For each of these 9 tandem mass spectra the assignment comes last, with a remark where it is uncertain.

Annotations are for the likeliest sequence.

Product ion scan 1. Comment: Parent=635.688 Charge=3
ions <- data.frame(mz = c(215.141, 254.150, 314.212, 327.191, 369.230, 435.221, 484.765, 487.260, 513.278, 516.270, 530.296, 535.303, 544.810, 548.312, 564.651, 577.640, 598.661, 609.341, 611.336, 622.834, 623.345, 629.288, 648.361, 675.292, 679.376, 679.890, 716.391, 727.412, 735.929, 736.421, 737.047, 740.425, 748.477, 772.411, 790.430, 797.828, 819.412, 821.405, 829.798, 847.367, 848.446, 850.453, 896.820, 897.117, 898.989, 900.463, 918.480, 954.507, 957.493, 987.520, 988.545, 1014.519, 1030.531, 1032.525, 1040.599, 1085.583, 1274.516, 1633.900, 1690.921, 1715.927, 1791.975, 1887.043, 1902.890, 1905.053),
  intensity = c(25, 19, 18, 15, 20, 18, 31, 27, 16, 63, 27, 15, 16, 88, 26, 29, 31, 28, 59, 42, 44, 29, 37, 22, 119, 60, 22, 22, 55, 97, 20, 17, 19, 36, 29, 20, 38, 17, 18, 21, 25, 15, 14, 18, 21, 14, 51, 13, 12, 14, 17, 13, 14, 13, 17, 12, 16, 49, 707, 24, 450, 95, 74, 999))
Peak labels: 215.141 [b2], 254.150 [b3-H2O], 369.230 [y3], 435.221 [b4], 513.278 [y5], 530.296 [b5-H2O], 548.312 [b5], 622.834 [y10(2+)], 648.361 [b10(2+)], 679.376 [y11(2+)], 716.391 [b12-H2O(2+)], 727.412 [y12-NH3(2+)], 735.929 [y12(2+)], 850.453 [y8-NH3], 1030.531 [y9], 1633.900 [b14], 1690.921 [y14], 1791.975 [y15], 1905.053 [p]
Assignment: ITGYIIK[+86.0368]YEKPGSPPR
Est. probability: 85%

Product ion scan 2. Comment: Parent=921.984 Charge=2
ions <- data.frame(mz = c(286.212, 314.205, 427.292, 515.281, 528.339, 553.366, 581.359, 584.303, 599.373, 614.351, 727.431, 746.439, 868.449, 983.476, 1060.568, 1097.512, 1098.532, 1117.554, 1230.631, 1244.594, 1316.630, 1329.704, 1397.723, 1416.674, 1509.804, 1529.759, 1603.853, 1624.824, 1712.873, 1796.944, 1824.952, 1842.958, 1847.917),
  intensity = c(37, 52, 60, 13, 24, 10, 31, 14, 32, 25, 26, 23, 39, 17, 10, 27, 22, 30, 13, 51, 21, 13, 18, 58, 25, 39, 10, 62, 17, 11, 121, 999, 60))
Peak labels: 286.212 [a2], 314.205 [b2], 427.292 [b3], 528.339 [b4], 581.359 [b5-H2O], 584.303 [y5], 599.373 [b5], 746.439 [b6], 868.449 [y8], 983.476 [y9], 1097.512 [y10], 1244.594 [y11], 1416.674 [y13], 1509.804 [b13], 1529.759 [y14], 1624.824 [b14], 1842.958 [p]
Assignment: K[+86.0368]VITAFNDGLNHLDSL
Est. probability: 90%

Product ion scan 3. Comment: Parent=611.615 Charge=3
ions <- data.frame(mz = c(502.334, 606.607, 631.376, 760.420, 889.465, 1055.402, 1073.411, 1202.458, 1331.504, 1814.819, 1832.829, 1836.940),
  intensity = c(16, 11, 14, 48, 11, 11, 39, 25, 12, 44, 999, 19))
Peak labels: 502.334 [y3], 631.376 [y4], 760.420 [y5], 889.465 [y6], 1055.402 [b9-H2O], 1073.411 [b9], 1202.458 [b10], 1331.504 [b11], 1832.829 [p]
Assignment: KHNMC[+57.0215]GDTEEEK[+86.0368]IR
Est. probability: 40%

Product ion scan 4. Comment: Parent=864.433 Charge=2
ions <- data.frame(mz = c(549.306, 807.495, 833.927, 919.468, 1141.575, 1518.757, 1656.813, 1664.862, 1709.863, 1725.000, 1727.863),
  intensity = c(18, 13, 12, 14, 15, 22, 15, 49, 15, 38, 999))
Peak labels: 549.306 [y5], 919.468 [b7], 1141.575 [y10]
Assignment: ELEK[+86.0368]YGIQMPAFSK picked at isotope +1
Est. probability: 30%
Alternatives: ELEK[+86.0368]YGIQ[+0.9840]MPAFSK - 10%

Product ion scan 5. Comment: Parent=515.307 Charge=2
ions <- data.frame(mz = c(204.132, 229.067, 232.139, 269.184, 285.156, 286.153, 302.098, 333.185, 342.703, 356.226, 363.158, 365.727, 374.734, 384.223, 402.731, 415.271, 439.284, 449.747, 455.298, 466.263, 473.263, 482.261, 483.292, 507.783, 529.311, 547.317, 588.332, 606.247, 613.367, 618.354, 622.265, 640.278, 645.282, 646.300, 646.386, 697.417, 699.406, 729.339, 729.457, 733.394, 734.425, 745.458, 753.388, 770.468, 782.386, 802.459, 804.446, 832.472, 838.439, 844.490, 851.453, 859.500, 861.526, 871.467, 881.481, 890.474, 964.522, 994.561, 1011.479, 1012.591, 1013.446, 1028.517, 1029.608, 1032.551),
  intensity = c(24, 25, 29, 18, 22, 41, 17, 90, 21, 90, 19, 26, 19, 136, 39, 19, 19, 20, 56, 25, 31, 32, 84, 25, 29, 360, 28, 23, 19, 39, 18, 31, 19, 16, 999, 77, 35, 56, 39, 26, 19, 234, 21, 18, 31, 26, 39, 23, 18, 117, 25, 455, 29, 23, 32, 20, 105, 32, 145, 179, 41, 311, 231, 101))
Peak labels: 232.139 [y2], 285.156 [b3], 333.185 [y3], 356.226 [a4], 384.223 [b4], 455.298 [a5], 466.263 [b5-NH3], 483.292 [b5], 529.311 [y4-H2O], 547.317 [y4], 646.386 [y5], 697.417 [b6], 745.458 [y6], 859.500 [y7], 1029.608 [p]
Assignment: GLNVVK[+86.0368]TGR
Est. probability: 90%

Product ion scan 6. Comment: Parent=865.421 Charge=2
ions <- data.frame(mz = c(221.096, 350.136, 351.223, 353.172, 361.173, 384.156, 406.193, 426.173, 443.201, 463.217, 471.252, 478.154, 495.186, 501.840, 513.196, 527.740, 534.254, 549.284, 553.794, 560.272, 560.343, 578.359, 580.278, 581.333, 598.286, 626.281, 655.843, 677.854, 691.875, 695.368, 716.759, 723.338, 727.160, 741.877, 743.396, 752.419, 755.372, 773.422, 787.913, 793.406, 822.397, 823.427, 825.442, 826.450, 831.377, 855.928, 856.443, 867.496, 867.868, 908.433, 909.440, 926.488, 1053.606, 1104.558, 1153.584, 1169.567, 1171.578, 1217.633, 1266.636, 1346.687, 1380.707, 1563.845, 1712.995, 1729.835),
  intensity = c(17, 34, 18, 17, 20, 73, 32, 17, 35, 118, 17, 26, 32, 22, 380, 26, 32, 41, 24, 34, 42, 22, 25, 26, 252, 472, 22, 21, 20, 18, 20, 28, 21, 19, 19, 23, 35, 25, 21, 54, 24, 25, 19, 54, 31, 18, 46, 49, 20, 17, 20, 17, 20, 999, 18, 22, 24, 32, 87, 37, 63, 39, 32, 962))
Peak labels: 221.096 [b2], 350.136 [GYE internal], 384.156 [b3], 463.217 [GYEI internal], 495.186 [b4-H2O], 513.196 [b4], 549.284 [y3], 598.286 [a5], 626.281 [b5], 723.338 [b6], 755.372 [y11(2+)], 793.406 [y5], 822.397 [b7], 908.433 [y6], 909.440 [y6+i], 1104.558 [y8], 1217.633 [y9], 1346.687 [y10], 1729.835 [p]
Assignment: YGYEIPVDMLC[+57.0215]K[+86.0368]R
Est. probability: 90%

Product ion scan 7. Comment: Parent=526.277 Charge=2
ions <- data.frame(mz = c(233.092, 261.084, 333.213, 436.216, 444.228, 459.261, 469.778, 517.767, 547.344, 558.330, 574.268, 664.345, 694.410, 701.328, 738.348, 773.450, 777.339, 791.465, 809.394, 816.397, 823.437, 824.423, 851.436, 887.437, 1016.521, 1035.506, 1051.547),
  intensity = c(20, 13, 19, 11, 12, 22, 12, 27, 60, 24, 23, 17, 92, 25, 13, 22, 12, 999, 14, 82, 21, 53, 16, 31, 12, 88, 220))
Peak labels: 233.092 [a2], 333.213 [y3], 444.228 [b7-H2O(2+)], 459.261 [PFK[+86.0368] internal], 517.767 [p-NH3(2+)], 547.344 [y4], 558.330 [PFK[+86.0368]V internal], 694.410 [y5], 701.328 [b5-H2O], 773.450 [y6-H2O], 791.465 [y6], 887.437 [b7-H2O], 1051.547 [p]
Assignment: EMPFK[+86.0368]VSK
Est. probability: 90%

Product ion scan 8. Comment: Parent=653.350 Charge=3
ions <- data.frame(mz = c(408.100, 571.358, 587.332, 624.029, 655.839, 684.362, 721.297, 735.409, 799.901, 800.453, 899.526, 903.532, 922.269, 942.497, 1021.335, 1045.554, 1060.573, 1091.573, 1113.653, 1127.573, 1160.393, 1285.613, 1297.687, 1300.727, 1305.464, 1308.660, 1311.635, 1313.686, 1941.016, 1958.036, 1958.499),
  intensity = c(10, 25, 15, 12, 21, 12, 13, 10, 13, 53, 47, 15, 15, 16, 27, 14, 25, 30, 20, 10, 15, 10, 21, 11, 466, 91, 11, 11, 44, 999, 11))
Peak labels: 571.358 [b4], 684.362 [y6], 1127.573 [y10], 1958.036 [p]
Assignment: RLSK[+86.0368]YPSENLHDAITK
Est. probability: 35%

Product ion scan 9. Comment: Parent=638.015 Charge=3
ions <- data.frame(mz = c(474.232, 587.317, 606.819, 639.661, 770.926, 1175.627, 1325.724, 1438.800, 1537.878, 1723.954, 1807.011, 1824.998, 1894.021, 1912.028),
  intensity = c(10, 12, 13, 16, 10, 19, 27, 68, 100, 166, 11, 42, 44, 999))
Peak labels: 474.232 [b4], 587.317 [b5], 606.819 [y9(2+)], 1325.724 [y10], 1438.800 [y11], 1537.878 [y12], 1723.954 [y13], 1807.011 [y14-H2O], 1824.998 [y14], 1912.028 [p]
Assignment: STWVILHHK[+72.0211]VYDLTK
Est. probability: 35%

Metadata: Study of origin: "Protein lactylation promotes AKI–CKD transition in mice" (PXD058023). This one is from Mus musculus. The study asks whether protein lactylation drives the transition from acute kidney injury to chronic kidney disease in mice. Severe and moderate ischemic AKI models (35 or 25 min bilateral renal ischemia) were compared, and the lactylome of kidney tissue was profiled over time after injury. The digestion used trypsin. Analysis was carried out on timsTOF Pro. Multiply charged fragments may be listed at their singly charged m/z, since the data were charge-deconvoluted.